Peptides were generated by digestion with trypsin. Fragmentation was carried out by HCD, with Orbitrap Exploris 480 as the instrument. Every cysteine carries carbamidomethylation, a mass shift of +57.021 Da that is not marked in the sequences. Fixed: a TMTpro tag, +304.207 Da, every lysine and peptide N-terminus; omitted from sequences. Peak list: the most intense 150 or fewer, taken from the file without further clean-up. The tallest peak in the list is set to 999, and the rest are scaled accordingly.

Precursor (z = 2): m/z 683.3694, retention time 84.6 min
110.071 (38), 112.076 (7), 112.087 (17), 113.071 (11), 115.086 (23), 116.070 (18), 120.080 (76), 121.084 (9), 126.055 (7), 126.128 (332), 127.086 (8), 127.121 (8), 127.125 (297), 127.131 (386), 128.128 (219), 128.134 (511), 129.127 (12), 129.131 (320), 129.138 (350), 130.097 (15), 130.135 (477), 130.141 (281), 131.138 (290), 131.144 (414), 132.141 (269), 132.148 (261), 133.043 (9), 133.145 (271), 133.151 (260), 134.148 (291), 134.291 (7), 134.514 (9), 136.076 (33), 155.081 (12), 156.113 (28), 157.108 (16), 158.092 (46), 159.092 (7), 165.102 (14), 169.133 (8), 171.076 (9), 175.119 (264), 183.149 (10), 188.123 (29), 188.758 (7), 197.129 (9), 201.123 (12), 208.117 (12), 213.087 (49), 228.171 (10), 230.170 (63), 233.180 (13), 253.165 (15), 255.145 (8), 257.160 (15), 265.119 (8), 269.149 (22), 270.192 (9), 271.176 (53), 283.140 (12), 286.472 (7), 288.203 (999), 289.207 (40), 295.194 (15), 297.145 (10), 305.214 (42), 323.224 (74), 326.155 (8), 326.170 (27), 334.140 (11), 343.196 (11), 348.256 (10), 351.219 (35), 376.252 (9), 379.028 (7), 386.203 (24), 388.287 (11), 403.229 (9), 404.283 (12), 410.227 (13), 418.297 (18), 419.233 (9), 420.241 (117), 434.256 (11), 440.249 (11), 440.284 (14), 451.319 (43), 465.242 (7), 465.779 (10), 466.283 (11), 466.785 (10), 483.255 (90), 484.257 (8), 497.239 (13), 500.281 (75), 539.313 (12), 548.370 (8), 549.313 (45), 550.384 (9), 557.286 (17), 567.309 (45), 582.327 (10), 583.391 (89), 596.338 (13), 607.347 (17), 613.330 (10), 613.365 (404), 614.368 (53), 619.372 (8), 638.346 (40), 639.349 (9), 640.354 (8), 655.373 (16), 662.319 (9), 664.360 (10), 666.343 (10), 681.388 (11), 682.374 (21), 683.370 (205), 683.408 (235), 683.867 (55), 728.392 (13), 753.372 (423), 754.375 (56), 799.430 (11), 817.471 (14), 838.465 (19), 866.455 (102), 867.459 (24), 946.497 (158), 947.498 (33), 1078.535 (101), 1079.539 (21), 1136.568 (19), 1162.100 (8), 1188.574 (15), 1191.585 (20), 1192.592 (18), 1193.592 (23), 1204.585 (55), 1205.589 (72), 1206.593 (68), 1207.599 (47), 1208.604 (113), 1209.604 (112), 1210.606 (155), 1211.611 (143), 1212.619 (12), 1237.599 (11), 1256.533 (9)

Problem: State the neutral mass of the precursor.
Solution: With 1.00728 as the proton mass, (m/z − 1.00728) × 2 = 1364.724 Da.

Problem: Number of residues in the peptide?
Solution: 9 residues long.

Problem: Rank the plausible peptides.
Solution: DFADIPN[Deamidated]LR
Estimated probability: 99%

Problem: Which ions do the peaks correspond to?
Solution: y2 288.203 | reporter 128.134 | reporter 130.135 | b4 753.372 | reporter 131.144 | y5 613.365 | reporter 127.131 | reporter 129.138 | reporter 126.128 | reporter 129.131 | reporter 127.125 | reporter 134.148 | reporter 131.138 | reporter 130.141 | reporter 133.145 | reporter 132.141 | y1 175.119 | reporter 132.148 | reporter 133.151 | reporter 128.128 | precursor++ 683.370 | y8 946.497 | b1 420.241 | b5 866.455 | b7 1078.535 | y4-NH3 483.255 | imm. F 120.080 | y4 500.281 | b4 M+1 754.375 | precursor++ M+1 683.867 | y2-NH3 271.176 | y5 M+1 614.368 | internal PN[Deamidated] 213.087 | y1-NH3 158.092 | b2 567.309 | cleaved tag 305.214 | b3 638.346 | y2 M+1 289.207 | y8 M+1 947.498 | internal DIP 326.170 | y3-NH3 386.203 | b5 M+1 867.459 | b7 M+1 1079.539 | a5 838.465 | imm. R-NH3 112.087 | y1-H2O 157.108 | y6 728.392 | y5-NH3 596.338 | reporter 129.127 | a2 539.313 | y7 799.430 | internal FAD 334.140 | imm. F M+1 121.084 | y2-H2O 270.192 | b3 M+1 639.349 | y3 403.229 | y4-NH3 M+1 484.257 | reporter 127.121 | y8-NH3++ 465.242

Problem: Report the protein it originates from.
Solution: Mimecan (OGN, P20774), residues 138 to 146.